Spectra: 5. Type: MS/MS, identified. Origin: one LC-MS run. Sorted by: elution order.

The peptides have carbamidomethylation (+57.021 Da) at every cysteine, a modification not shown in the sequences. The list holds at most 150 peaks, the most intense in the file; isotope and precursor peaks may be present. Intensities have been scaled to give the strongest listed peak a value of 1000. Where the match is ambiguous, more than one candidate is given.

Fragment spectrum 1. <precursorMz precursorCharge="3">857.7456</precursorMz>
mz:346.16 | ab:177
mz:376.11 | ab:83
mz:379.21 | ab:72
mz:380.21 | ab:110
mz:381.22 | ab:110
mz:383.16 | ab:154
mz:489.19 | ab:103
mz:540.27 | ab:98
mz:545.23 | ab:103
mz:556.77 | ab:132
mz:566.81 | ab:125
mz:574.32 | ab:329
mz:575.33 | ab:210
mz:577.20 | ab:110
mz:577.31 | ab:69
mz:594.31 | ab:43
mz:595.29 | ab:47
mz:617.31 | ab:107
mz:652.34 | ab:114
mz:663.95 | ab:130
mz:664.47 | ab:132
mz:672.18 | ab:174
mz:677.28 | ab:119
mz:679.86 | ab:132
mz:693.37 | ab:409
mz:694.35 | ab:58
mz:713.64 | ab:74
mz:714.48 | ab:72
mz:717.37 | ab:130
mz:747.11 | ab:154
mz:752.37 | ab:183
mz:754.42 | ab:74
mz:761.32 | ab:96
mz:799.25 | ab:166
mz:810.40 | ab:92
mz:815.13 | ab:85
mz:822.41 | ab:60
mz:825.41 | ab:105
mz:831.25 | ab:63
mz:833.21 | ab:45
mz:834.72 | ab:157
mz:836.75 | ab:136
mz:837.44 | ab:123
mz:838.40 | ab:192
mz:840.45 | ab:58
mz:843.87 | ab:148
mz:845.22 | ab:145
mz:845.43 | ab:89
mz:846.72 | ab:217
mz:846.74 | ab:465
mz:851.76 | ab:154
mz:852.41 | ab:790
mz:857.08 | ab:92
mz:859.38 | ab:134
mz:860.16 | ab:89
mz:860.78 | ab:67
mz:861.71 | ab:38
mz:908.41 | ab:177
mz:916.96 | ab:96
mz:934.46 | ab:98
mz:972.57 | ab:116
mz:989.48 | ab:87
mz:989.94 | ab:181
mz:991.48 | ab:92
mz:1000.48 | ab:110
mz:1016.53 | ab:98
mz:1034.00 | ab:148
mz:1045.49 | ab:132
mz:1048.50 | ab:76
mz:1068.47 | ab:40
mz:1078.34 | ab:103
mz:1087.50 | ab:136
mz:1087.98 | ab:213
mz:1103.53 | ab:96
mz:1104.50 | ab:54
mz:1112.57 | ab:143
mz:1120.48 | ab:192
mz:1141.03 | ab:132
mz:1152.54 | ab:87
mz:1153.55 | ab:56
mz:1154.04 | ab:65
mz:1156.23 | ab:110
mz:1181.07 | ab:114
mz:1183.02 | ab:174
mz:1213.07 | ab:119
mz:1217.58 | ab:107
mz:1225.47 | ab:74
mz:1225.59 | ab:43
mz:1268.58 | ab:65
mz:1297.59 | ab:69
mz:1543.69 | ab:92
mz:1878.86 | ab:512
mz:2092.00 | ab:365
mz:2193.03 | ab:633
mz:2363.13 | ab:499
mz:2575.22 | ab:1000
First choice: AHGLTNVEMDAEGNVM[Oxidation]GVRPGTATK
Match confidence: very likely, 90%
Next best: -
Calculated monoisotopic mass: 2570.2217 Da
Matched intensity: 29%
Bond coverage: 11 of 24
Protein: Aminoacyl-histidine dipeptidase (CCNA_03127, A0A0H3CE08)
Location: 86-110
Neutral mass: 2570.215 Da
Peaks accounted for: b4 (379.21), y11 2+ (566.81), y6 (574.32), y6 isotope (575.33), b6 (594.31), y13 2+ (652.34), b7 (693.37), y15 2+ (752.37), b15-NH3 2+ (761.32), b8 (822.41), prec-H2O 3+ (851.76), y19 2+ (989.48), y10-NH3 (1016.53), b10 (1068.47), b24 2+ (1213.07), b12 (1268.58), y18 (1878.86), y20 (2092.00), y21 (2193.03), y23 (2363.13)

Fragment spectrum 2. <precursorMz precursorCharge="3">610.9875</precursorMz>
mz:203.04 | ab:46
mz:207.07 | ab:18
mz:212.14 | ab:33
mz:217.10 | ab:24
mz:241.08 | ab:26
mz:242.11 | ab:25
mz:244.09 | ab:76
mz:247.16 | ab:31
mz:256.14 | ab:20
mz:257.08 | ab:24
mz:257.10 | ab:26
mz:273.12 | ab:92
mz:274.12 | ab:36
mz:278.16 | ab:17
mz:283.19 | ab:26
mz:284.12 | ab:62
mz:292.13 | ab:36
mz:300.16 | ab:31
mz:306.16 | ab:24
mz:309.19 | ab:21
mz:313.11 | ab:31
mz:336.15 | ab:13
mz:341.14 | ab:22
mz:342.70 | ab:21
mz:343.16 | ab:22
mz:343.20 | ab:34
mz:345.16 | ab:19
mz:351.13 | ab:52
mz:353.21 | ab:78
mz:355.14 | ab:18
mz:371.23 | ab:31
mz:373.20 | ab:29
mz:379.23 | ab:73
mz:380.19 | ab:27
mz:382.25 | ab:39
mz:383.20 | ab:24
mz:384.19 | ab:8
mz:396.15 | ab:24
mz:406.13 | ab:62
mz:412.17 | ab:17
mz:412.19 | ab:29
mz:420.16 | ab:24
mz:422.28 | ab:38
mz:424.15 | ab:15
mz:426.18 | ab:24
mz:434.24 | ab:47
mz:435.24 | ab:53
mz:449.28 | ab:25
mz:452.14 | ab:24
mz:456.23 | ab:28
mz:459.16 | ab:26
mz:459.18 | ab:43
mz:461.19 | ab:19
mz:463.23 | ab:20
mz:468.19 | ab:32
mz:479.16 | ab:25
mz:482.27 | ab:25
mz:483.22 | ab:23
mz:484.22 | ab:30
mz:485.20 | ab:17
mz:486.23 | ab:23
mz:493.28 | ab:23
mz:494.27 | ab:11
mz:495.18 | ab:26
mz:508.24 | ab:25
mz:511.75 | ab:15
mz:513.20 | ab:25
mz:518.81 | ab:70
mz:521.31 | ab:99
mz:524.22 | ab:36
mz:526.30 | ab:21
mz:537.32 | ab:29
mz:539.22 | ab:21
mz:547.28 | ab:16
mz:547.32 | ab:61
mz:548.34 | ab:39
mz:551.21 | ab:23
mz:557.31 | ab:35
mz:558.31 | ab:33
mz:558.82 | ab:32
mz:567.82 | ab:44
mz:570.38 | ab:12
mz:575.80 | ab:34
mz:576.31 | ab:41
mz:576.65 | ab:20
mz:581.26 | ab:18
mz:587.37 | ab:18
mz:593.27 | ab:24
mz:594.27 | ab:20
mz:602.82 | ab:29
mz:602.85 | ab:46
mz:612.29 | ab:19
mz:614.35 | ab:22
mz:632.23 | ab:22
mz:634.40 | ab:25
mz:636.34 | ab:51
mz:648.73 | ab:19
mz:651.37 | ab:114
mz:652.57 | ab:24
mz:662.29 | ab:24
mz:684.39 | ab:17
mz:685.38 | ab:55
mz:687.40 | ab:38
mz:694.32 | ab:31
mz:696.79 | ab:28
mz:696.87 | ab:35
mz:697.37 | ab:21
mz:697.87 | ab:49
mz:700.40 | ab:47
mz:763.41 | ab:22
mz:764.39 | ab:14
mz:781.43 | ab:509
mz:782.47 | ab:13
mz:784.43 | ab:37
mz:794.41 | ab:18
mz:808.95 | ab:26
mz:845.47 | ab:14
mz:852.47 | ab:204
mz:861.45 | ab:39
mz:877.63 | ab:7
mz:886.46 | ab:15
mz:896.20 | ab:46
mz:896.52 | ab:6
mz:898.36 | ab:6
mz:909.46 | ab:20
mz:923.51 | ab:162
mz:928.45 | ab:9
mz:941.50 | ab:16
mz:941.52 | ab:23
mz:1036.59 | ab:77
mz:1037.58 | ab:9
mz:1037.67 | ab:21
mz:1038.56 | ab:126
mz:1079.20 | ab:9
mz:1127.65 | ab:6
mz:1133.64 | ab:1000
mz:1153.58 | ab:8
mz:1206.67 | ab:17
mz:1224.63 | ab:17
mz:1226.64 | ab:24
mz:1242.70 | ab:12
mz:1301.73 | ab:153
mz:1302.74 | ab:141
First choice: SQGADAPAPLAAPHLTSAR
Match confidence: near certain, 99%
Next best: -
Calculated monoisotopic mass: 1829.9384 Da
Matched intensity: 48%
Bond coverage: 12 of 18
Protein: Conserved hypothetical membrane protein (CCNA_02920, A0A0H3CB05)
Location: 154-172
Neutral mass: 1829.941 Da
Peaks accounted for: b3 (273.12), b3 isotope (274.12), internal DAP (284.12), internal APH (306.16), y6 2+ (342.70), internal PAPL (379.23), y4 (434.24), b5 (459.18), b6-NH3 (513.20), y10 2+ (518.81), y5 (547.32), y11-NH3 2+ (558.82), y12 2+ (602.85), y13 2+ (651.37), y6 (684.39), y7-H2O (763.41), y7 (781.43), y8 (852.47), y9 (923.51), y10 (1036.59), y11 (1133.64), y13 (1301.73), y13 isotope (1302.74)

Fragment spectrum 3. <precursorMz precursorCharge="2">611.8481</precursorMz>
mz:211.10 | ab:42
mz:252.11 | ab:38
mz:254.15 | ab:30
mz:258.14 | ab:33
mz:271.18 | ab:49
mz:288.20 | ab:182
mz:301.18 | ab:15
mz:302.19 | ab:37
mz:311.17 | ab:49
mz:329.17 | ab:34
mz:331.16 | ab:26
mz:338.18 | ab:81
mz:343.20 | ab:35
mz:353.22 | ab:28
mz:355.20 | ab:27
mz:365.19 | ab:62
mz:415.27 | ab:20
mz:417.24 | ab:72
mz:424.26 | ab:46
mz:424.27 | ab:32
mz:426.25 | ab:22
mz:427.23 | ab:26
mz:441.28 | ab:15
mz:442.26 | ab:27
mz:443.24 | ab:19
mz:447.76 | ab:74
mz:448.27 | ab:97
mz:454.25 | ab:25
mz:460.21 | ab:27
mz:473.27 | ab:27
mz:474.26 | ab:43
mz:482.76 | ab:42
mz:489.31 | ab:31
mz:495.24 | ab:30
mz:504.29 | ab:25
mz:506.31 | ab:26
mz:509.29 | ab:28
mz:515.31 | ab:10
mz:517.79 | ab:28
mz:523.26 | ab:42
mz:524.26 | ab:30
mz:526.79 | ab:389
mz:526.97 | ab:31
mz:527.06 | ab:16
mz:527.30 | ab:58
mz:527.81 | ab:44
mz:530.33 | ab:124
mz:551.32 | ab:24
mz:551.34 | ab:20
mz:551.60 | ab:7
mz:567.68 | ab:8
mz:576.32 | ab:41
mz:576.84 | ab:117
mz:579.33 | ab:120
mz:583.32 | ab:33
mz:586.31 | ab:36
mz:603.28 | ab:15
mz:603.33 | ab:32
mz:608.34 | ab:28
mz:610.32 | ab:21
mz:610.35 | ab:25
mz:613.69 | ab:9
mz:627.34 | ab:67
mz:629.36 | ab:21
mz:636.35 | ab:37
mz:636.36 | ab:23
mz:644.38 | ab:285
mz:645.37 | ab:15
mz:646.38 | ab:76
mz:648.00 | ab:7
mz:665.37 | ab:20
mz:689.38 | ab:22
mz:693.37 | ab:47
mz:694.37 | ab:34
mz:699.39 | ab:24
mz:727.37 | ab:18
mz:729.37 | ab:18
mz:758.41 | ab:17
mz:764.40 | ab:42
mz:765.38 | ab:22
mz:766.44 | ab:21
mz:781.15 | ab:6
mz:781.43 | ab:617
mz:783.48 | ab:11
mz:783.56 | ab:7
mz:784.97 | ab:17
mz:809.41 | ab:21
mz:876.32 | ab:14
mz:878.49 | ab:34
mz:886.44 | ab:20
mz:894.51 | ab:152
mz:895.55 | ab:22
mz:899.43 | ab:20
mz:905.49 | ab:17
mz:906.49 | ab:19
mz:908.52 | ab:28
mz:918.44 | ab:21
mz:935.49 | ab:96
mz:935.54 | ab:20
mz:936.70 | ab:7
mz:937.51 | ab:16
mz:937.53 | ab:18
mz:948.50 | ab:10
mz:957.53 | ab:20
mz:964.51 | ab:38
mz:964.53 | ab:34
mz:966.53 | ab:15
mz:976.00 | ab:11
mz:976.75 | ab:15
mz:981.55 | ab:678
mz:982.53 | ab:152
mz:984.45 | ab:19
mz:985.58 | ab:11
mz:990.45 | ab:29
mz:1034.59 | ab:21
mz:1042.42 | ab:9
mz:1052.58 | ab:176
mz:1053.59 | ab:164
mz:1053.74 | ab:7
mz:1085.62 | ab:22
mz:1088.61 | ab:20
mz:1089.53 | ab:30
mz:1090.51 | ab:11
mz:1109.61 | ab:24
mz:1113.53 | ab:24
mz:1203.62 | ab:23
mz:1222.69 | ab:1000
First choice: AVASLHNLELR
Match confidence: near certain, 99%
Next best: -
Calculated monoisotopic mass: 1221.6830 Da
Matched intensity: 66%
Bond coverage: 9 of 10
Protein: FecR family protein (CCNA_00595, A0A0H3C798)
Location: 308-318
Neutral mass: 1221.682 Da
Peaks accounted for: internal VAS (258.14), y2-NH3 (271.18), y2 (288.20), b4-H2O (311.17), b7-H2O 2+ (338.18), internal LHN (365.19), y3 (417.24), b5-H2O (424.26), b5 (442.26), y7 2+ (447.76), y8-NH3 2+ (482.76), y9-H2O 2+ (517.79), y9 2+ (526.79), y9 2+ isotope (527.30), y4 (530.33), y10 2+ (576.32), b6 (579.33), prec-NH3 2+ (603.33), y5-NH3 (627.34), y5 (644.38), a7 (665.37), b7 (693.37), b7 isotope (694.37), y6-NH3 (764.40), y6 (781.43), y7 (894.51), b9 (935.49), y8 (981.55), y9 (1052.58), y9 isotope (1053.59), prec (1222.69)

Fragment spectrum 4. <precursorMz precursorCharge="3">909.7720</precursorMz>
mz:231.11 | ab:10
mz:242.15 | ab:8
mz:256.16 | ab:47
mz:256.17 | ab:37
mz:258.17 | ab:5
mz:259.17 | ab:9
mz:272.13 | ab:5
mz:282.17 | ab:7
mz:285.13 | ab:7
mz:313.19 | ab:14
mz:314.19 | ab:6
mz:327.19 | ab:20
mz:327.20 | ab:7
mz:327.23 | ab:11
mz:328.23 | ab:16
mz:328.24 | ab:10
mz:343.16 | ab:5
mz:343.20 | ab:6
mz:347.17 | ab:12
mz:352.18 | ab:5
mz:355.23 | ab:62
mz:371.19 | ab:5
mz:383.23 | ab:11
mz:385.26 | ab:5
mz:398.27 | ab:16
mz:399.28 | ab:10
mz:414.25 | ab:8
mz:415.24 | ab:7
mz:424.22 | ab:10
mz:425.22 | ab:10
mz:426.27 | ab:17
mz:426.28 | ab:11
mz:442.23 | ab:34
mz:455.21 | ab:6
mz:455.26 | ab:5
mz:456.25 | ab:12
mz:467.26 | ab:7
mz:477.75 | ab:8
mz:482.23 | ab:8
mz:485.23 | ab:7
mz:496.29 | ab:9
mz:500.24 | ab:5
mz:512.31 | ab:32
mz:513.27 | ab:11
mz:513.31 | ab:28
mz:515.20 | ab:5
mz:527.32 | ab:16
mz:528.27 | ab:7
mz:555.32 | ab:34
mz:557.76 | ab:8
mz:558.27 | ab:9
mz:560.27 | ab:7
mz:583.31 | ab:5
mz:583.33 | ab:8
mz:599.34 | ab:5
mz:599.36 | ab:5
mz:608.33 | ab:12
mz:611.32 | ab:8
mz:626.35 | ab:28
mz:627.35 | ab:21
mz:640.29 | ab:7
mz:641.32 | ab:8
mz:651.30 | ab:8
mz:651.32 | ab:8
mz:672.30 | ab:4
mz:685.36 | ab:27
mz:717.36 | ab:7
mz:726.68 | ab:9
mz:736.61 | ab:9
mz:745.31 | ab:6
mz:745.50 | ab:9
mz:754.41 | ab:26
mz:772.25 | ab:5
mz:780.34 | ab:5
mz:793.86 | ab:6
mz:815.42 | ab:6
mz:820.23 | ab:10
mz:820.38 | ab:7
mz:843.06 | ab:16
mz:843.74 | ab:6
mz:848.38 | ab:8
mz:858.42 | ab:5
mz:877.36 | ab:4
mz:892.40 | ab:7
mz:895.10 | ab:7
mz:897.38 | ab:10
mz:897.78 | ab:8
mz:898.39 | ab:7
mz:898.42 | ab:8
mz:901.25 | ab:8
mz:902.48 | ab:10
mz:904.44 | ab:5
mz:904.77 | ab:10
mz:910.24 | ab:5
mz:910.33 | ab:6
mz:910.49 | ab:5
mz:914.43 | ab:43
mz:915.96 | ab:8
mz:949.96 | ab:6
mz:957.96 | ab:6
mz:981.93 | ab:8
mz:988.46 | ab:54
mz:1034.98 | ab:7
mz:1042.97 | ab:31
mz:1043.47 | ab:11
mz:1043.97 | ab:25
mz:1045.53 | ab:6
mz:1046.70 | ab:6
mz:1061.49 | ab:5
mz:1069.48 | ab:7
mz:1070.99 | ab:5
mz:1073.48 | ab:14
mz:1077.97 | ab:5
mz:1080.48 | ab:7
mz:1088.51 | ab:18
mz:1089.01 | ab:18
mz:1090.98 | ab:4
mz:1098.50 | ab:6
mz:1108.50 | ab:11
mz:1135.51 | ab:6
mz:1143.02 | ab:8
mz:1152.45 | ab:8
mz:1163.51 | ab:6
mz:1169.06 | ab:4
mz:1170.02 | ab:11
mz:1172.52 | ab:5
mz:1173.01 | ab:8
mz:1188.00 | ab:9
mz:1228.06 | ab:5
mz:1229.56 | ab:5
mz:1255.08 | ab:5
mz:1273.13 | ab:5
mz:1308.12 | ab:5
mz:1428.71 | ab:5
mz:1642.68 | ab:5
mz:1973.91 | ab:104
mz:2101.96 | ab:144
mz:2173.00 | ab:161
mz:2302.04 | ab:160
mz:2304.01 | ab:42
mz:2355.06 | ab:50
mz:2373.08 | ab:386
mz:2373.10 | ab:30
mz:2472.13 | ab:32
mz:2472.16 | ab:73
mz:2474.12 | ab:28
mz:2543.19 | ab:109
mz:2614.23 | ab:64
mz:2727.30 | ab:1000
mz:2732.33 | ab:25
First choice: LAAVAEAQFNQFHWYHEGDQPLR
Match confidence: very likely, 90%
Next best: -
Calculated monoisotopic mass: 2726.2990 Da
Matched intensity: 71%
Bond coverage: 11 of 22
Protein: DUF2272 domain-containing protein (CCNA_02831, A0A0H3CA37)
Location: 8-30
Neutral mass: 2726.294 Da
Peaks accounted for: internal AAV (242.15), b3 (256.16), internal AEA (272.13), internal FH (285.13), internal AAVA (313.19), internal AAVA isotope (314.19), internal AQF (347.17), b4 (355.23), y3 (385.26), a5 (398.27), b5 (426.27), y4-NH3 (496.29), a6 (527.32), b6 (555.32), y9 2+ (557.76), y9 2+ isotope (558.27), b7-H2O (608.33), y5-NH3 (611.32), b7 (626.35), b7 isotope (627.35), y6 (685.36), b8 (754.41), y13-NH3 2+ (848.38), y16-NH3 2+ (1042.97), y16-NH3 2+ isotope (1043.47), y16-NH3 2+ 2nd isotope (1043.97), y18-NH3 2+ (1143.02), b20-NH3 2+ (1163.51), y20-NH3 2+ (1228.06), y15 (1973.91), y16 (2101.96), y17 (2173.00), y18 (2302.04), y19-H2O (2355.06), y19 (2373.08), y20 (2472.16), y21 (2543.19), y22 (2614.23), prec (2727.30)

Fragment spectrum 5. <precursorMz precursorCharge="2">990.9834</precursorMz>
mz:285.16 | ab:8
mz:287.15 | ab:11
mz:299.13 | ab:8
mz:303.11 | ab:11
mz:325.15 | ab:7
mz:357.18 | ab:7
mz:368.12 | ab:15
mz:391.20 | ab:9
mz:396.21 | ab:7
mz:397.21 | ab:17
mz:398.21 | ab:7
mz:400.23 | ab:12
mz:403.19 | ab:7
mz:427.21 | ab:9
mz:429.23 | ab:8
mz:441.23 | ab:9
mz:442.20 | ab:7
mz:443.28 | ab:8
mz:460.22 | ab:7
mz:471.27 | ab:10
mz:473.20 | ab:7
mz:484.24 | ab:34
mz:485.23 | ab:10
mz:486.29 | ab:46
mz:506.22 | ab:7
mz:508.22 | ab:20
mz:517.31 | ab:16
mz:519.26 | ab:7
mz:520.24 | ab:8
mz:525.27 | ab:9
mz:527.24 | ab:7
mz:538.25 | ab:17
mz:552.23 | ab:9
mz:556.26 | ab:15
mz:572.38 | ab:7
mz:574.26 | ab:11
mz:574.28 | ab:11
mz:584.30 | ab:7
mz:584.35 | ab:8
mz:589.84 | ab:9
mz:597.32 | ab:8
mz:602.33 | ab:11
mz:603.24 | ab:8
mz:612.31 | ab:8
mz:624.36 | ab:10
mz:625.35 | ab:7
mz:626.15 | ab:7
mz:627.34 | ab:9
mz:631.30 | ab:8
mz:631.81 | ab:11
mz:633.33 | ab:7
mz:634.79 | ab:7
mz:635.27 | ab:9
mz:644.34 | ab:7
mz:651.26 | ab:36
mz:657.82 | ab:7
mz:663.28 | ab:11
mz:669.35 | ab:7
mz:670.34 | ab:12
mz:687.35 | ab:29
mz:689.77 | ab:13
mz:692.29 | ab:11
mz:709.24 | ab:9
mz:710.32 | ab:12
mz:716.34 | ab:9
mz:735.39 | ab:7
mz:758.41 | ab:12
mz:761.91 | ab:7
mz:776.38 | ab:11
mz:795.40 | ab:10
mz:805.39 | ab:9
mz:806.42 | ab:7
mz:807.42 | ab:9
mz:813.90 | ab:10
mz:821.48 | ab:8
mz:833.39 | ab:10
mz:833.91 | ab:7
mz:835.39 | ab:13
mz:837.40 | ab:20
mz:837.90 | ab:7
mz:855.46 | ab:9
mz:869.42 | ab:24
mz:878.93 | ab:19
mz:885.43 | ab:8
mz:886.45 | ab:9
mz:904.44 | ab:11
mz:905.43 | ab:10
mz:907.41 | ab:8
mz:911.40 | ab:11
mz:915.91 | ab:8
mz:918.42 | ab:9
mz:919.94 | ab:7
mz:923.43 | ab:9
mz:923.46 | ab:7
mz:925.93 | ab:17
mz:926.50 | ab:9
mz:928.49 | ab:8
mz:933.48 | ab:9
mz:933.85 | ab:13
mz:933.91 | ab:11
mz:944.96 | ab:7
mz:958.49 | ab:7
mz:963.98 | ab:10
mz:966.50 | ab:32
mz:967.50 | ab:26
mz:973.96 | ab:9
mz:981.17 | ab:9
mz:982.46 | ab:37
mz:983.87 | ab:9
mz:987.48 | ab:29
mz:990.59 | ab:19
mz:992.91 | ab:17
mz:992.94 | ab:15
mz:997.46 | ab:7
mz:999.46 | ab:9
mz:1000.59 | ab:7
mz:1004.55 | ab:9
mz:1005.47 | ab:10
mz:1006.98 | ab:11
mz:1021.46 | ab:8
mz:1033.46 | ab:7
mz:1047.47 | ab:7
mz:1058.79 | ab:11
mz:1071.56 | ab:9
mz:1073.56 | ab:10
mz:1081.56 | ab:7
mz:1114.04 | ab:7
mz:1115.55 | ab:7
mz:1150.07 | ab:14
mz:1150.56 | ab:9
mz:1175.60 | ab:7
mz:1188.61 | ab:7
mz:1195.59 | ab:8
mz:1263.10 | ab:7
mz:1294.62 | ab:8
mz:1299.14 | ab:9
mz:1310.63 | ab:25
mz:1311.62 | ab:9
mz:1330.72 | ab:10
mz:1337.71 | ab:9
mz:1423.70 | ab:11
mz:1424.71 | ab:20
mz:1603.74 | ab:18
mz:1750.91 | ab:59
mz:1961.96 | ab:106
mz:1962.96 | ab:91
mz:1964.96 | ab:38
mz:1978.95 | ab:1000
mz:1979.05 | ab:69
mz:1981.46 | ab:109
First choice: DDHPWFIGVQYHPELK
Match confidence: very likely, 90%
Next best: -
Calculated monoisotopic mass: 1979.9530 Da
Matched intensity: 8%
Bond coverage: 6 of 15
Protein: CTP synthase (pyrG, B8GW64)
Location: 511-526
Neutral mass: 1979.952 Da
Peaks accounted for: b3 (368.12), y4 (486.29), b5 (651.26), y13 2+ (807.42), b7 (911.40), y15 2+ (933.48), prec-NH3 2+ (982.46), y11 (1330.72), y14 (1750.91)

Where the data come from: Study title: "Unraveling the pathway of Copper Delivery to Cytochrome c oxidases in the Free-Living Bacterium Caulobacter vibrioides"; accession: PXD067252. Sample from Caulobacter vibrioides NA1000. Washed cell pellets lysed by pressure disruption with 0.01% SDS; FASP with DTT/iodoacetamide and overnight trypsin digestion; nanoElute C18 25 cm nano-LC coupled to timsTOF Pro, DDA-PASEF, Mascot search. Experimental condition: strain: NA1000; material: whole cells. Digest: trypsin. The spectra were recorded on timsTOF Pro.